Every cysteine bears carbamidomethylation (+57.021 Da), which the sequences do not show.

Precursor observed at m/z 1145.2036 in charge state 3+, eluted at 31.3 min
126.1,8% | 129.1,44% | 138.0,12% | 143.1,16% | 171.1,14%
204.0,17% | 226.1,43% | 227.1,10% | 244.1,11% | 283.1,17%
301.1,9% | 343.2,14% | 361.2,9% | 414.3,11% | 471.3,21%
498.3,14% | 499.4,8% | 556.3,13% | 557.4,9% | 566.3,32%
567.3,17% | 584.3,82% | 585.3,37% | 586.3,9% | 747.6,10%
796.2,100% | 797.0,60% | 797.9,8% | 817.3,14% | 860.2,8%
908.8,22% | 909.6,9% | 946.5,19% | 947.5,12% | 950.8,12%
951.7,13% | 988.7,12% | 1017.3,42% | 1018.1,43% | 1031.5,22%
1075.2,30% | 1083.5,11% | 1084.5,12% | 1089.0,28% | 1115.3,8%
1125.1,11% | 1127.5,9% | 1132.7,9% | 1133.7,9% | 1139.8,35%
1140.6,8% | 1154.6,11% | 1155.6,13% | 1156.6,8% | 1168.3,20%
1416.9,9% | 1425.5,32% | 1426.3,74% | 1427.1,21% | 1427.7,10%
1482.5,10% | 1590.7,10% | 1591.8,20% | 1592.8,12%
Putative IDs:
* AVGDKLPECEADDGCPKPPEIAHGYVEHSVR with an M+1 precursor - 35%
* another sequence or form - 65%
Measured neutral mass: 3432.589 Da (M+1 peak)
Peak labels:
- y14^2, 796.2
- b6, 584.3
- y18^2, 1017.3
- b6 isotope, 585.3
- y25^2, 1425.5
- b6-H2O, 566.3
- y16^2, 908.8
- b5, 471.3
- y8, 946.5
- a2, 143.1
- b4, 343.2
- b2, 171.1
- y4, 498.3
- a6, 556.3
- y17^2, 988.7
- y8 isotope, 947.5
- y25^3, 950.8
- y10, 1154.6
- y9 or b20^2, 1083.5
- y14, 1590.7
- y13^2, 747.6
- y3, 361.2
- y15^2, 860.2
- y30-H2O^3, 1115.3

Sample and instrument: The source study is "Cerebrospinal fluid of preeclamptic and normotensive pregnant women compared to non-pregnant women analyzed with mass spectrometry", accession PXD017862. Sample source (organism): Homo sapiens. The study asks whether pregnancy-related proteins in cerebrospinal fluid are associated with preeclampsia. CSF collected at spinal anesthesia from preeclamptic women, normotensive pregnant women and non-pregnant women was compared by label-free proteomics. Sample conditions: material: cerebrospinal fluid; clinical group: non-pregnant. Digestion: trypsin. The peptide ions were fragmented by HCD; the mass spectrometer was Orbitrap Fusion Lumos. The fragment scans are low resolution (about ±0.5 m/z).